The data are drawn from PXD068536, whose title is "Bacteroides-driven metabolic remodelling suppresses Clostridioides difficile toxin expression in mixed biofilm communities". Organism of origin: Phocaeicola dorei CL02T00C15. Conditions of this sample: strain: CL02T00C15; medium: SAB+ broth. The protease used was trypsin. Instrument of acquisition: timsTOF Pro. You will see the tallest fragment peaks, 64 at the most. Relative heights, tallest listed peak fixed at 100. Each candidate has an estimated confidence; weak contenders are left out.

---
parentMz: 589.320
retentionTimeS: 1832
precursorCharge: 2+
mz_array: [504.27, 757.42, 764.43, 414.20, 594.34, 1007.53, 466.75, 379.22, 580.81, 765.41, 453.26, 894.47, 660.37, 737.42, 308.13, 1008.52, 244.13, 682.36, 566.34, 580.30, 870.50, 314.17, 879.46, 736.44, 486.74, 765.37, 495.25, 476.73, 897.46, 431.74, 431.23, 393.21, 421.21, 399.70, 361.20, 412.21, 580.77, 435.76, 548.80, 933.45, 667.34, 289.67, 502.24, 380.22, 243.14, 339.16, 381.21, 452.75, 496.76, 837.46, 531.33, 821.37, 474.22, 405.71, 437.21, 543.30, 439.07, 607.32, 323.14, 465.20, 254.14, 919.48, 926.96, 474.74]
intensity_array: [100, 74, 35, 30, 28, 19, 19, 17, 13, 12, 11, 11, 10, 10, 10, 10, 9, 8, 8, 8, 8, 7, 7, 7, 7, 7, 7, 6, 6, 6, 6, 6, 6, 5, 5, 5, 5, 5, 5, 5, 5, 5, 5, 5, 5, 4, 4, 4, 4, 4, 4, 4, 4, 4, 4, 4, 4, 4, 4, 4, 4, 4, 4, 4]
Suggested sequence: SGYLPEDIKR
Chance of being right: 0.90
Other contenders: none found
Formula: C52H84N14O17
Matched intensity: 22%
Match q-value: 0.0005
Neutral mass: 1176.625 Da
Order not shown by the fragments: S1-Y3, D7-R10
Ion assignments: y6 = 757.42 | y6++ = 379.22 | y5 = 660.37 | b3 = 308.13 | p-H2O++ = 580.30 | y7 = 870.50 | internal GYLP = 431.23 | b4 = 421.21 | y7++ = 435.76 | y4 = 531.33